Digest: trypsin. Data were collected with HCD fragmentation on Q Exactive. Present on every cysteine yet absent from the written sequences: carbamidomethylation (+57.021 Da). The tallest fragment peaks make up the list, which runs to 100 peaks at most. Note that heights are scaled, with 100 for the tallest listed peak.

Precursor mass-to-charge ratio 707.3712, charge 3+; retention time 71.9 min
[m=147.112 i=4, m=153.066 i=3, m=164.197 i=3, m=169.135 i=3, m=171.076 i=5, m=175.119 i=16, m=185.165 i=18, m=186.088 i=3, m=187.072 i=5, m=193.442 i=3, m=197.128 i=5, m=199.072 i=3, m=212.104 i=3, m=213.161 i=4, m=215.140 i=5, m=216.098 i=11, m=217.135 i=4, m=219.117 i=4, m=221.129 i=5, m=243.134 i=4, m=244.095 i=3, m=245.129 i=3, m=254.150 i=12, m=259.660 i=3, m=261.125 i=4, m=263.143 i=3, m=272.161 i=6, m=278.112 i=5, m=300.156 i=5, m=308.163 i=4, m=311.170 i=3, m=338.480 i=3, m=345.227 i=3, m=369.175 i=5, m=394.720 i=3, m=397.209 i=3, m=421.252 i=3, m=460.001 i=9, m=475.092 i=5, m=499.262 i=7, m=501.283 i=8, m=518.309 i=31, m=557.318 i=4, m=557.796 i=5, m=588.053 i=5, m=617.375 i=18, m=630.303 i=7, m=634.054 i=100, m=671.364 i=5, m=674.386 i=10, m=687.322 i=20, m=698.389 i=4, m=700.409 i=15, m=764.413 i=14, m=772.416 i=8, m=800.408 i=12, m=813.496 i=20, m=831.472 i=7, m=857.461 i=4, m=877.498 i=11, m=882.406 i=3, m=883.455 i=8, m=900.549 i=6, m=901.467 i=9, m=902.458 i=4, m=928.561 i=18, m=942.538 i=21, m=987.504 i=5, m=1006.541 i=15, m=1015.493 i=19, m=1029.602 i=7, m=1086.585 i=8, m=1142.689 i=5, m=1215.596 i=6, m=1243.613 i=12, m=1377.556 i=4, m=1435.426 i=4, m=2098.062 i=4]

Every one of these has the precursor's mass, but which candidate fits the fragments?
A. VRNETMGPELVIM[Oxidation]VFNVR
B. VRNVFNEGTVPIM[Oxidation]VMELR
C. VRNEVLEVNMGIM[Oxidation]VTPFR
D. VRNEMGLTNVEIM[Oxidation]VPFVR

The answer is VRNEMGLTNVEIM[Oxidation]VPFVR, option D.

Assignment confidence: almost certain
Peak identities:
175.119,y1
254.150,internal-GLT-H2O
259.660,y4(2+)
272.161,internal-GLT
421.252,y3
499.262,b4
501.283,y4-NH3
518.309,y4
617.375,y5
630.303,b5
687.322,b6
700.409,y6-CH4SO
764.413,y6
772.416,a7
800.408,b7
813.496,y7-CH4SO
877.498,y7
883.455,b8-H2O
942.538,y8-CH4SO
987.504,a9
1006.541,y8
1015.493,b9
1243.613,b11